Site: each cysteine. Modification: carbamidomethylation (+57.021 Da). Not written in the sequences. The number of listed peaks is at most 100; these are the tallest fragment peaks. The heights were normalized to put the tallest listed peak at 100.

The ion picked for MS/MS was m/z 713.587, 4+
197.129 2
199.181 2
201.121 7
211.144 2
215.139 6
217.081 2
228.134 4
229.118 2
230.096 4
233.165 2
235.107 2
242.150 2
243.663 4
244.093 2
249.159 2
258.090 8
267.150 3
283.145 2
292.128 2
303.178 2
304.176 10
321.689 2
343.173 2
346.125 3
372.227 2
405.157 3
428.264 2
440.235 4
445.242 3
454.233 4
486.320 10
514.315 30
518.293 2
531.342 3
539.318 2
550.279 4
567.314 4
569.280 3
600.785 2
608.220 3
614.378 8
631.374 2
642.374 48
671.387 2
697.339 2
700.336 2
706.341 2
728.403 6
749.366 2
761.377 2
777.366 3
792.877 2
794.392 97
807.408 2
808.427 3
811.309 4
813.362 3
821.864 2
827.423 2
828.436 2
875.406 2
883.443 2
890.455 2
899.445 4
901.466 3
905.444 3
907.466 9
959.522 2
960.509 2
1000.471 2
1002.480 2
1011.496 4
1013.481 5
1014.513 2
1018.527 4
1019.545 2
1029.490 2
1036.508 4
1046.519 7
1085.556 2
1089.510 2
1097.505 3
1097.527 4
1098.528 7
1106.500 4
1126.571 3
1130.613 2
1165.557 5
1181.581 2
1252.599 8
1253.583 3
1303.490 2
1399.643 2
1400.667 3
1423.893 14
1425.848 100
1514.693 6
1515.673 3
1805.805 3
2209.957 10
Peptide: RFPIQPCFYQDFSEEIPQEHQR
Match confidence: confident, 99%
Alternatives: -
Formula: C128H183N35O38S | Calculated monoisotopic mass: 2850.3184 Da | Matched intensity: 56% | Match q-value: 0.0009 | Source protein: Secretory carrier-associated membrane protein (scamp2, Q7ZV08) | Location: 120-141 | Stretches of unproven order: R1-F2, P6-C7, Q21-R22
Interpreted peaks:
  303.178 y_2
  440.235 y_3
  569.280 y_4
  697.339 y_5
  794.392 y_6
  907.466 y_7
  454.233 y_7 2+
  1036.508 y_8
  1165.557 y_9
  1252.599 y_10
  1399.643 y_11
  700.336 y_11 2+
  1514.693 y_12
  821.864 y_13 2+
  1805.805 y_14
  2209.957 y_17
  304.176 b_2
  201.121 b_3 2+
  514.315 b_4
  642.374 b_5
  321.689 b_5 2+
  899.445 b_7
  1046.519 b_8
  1029.490 b_16 2+
  777.366 y_6-NH3
  890.455 y_7-NH3
  445.242 y_7-H2O 2+
  1018.527 y_8-H2O
  813.362 y_13-NH3 2+
  486.320 a_4
  614.378 a_5
  211.144 internal-PI
  217.081 internal-SE
  230.096 internal-PC-CO
  235.107 internal-FS
  242.150 internal-IQ
  244.093 internal-QD
  258.090 internal-PC
  292.128 internal-YQ
  346.125 internal-SEE
  405.157 internal-PCF
  811.309 internal-PCFYQD

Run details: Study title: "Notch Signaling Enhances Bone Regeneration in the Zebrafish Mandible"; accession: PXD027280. Sample organism: Danio rerio. The study asks how Notch signaling affects bone regeneration after mandibular injury in zebrafish, using pharmacological Notch inhibition and conditional transgenic Notch stimulation. Proteomics of the regenerating mandible tissue was used to examine how Notch shapes the metabolic landscape of the callus. Recorded for this sample: material: regenerating mandible tissue. Proteolysis was carried out with trypsin. The instrument was Q Exactive HF. Fragment m/z values are singly charged equivalents where a charge could be assigned, and as recorded otherwise.